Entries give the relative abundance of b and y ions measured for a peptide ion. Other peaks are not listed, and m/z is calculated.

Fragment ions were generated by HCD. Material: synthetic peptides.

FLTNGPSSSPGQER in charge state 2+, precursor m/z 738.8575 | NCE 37
• 175.119	25 <y1>
• 261.160	39 <b2>
• 304.162	7 <y2>
• 362.207	8 <b3>
• 432.220	3 <y3>
• 472.725	11 <y9++>
• 489.242	9 <y4>
• 533.272	3 <b5>
• 586.294	100 <y5>
• 673.326	47 <y6>
• 760.358	38 <y7>
• 847.390	31 <y8>
• 944.443	85 <y9>
• 1001.465	74 <y10>
• 1115.508	34 <y11>
• 1216.555	30 <y12>

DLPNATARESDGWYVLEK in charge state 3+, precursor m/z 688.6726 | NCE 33
• 147.113	44 <y1>
• 229.118	24 <b2>
• 276.155	38 <y2>
• 389.239	58 <y3>
• 488.308	26 <y4>
• 651.371	27 <y5>
• 683.336	3 <b7>
• 691.341	6 <y11++>
• 726.859	19 <y12++>
• 777.383	29 <y13++>
• 812.902	65 <y14++>
• 837.451	4 <y6>
• 869.923	100 <y15++>
• 894.472	23 <y7>
• 918.450	92 <y16++>
• 1009.499	3 <y8>
• 1096.531	3 <y9>
• 1225.573	3 <y10>

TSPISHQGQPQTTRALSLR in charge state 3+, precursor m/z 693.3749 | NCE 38
• 175.119	50 <y1>
• 189.087	6 <b2>
• 286.140	7 <b3>
• 288.203	4 <y2>
• 312.161	5 <b6++>
• 375.235	8 <y3>
• 488.319	5 <y4>
• 559.356	7 <y5>
• 571.836	31 <y10++>
• 664.376	92 <y12++>
• 728.405	100 <y13++>
• 796.934	63 <y14++>
• 840.450	97 <y15++>
• 896.992	22 <y16++>
• 945.519	35 <y17++>

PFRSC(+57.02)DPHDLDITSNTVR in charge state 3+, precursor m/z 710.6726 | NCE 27
• 175.119	5 <y1>
• 401.230	1 <b3>
• 489.278	1 <y4>
• 499.219	4 <b8++>
• 556.733	15 <b9++>
• 576.310	4 <y5>
• 613.275	6 <b10++>
• 635.823	14 <y11++>
• 670.788	12 <b11++>
• 677.358	11 <y6>
• 684.349	100 <y12++>
• 727.330	3 <b12++>
• 763.319	86 <b6>
• 790.442	8 <y7>
• 860.372	2 <b7>
• 865.394	1 <y15++>
• 905.469	12 <y8>
• 1018.553	11 <y9>
• 1133.580	14 <y10>
• 1270.639	1 <y11>

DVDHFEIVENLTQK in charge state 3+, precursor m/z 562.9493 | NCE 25
• 147.113	7 <y1>
• 215.103	5 <b2>
• 275.171	7 <y2>
• 302.177	3 <y5++>
• 366.698	7 <y6++>
• 372.153	8 <b6++>
• 376.219	25 <y3>
• 416.232	17 <y7++>
• 428.695	11 <b7++>
• 467.188	3 <b4>
• 472.774	2 <y8++>
• 478.230	9 <b8++>
• 489.303	11 <y4>
• 542.751	6 <b9++>
• 599.772	4 <b10++>
• 603.346	46 <y5>
• 614.257	4 <b5>
• 656.314	5 <b11++>
• 679.359	1 <y11++>
• 706.838	2 <b12++>
• 732.389	89 <y6>
• 736.873	13 <y12++>
• 743.299	61 <b6>
• 831.457	27 <y7>
• 856.384	100 <b7>
• 944.541	2 <y8>
• 955.452	20 <b8>
• 1084.495	4 <b9>
• 1198.537	3 <b10>

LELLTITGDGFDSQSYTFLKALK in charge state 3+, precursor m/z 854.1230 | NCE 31
• 147.113	10 <y1>
• 243.134	100 <b2>
• 260.197	7 <y2>
• 331.234	21 <y3>
• 356.218	62 <b3>
• 459.329	12 <y4>
• 469.302	9 <b4>
• 570.350	7 <b5>
• 572.413	6 <y5>
• 643.361	3 <y11++>
• 700.875	4 <y12++>
• 719.481	8 <y6>
• 802.920	17 <y14++>
• 820.529	13 <y7>
• 860.433	13 <y15++>
• 888.944	28 <y16++>
• 939.468	54 <y17++>
• 983.592	9 <y8>
• 996.010	29 <y18++>
• 1046.533	41 <y19++>
• 1070.625	18 <y9>
• 1103.076	11 <y20++>
• 1151.086	3 <b21++>
• 1159.618	8 <y21++>
• 1160.620	6 <b11>
• 1198.683	7 <y10>
• 1285.715	14 <y11>
• 1400.742	12 <y12>
• 1547.810	3 <y13>
• 1604.832	5 <y14>
• 1776.880	3 <y16>
• 1877.928	2 <y17>

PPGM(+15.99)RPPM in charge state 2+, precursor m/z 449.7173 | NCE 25
• 195.113	3 <b2>
• 247.111	2 <y2>
• 326.665	1 <b6++>
• 344.164	5 <y3>
• 375.192	1 <b7++>
• 401.191	100 <y7++>
• 500.265	1 <y4>
• 555.271	3 <b5>
• 647.300	2 <y5>
• 704.322	13 <y6>
• 801.375	38 <y7>

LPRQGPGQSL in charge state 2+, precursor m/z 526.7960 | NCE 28
• 132.102	35 <y1>
• 211.144	7 <b2>
• 219.134	98 <y2>
• 276.666	2 <b5++>
• 325.193	3 <b6++>
• 347.193	17 <y3>
• 353.703	9 <b7++>
• 367.245	18 <b3>
• 417.733	47 <b8++>
• 461.249	56 <b9++>
• 470.254	96 <y9++>
• 495.304	20 <b4>
• 501.267	15 <y5>
• 552.325	45 <b5>
• 558.288	8 <y6>
• 649.378	7 <b6>
• 686.347	3 <y7>
• 706.399	52 <b7>
• 834.458	100 <b8>
• 842.448	25 <y8>
• 921.490	21 <b9>
• 939.501	57 <y9>

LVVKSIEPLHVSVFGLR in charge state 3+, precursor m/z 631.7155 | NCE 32
• 175.119	17 <y1>
• 213.160	75 <b2>
• 312.228	10 <b3>
• 345.224	6 <y3>
• 385.245	2 <b7++>
• 433.771	5 <b8++>
• 440.323	2 <b4>
• 457.764	56 <y8++>
• 492.293	16 <y4>
• 514.306	3 <y9++>
• 527.355	5 <b5>
• 558.842	31 <b10++>
• 562.832	57 <y10++>
• 591.361	11 <y5>
• 608.377	8 <b11++>
• 627.354	15 <y11++>
• 640.439	2 <b6>
• 651.893	5 <b12++>
• 678.393	100 <y6>
• 683.896	11 <y12++>
• 727.412	88 <y13++>
• 769.482	18 <b7>
• 774.961	2 <b14++>
• 777.462	74 <y7>
• 791.459	59 <y14++>
• 803.472	2 <b15++>
• 840.993	36 <y15++>
• 866.535	3 <b8>
• 914.521	26 <y8>
• 979.619	28 <b9>
• 1027.605	5 <y9>
• 1124.657	32 <y10>
• 1253.700	7 <y11>
• 1366.784	1 <y12>
• 1453.816	3 <y13>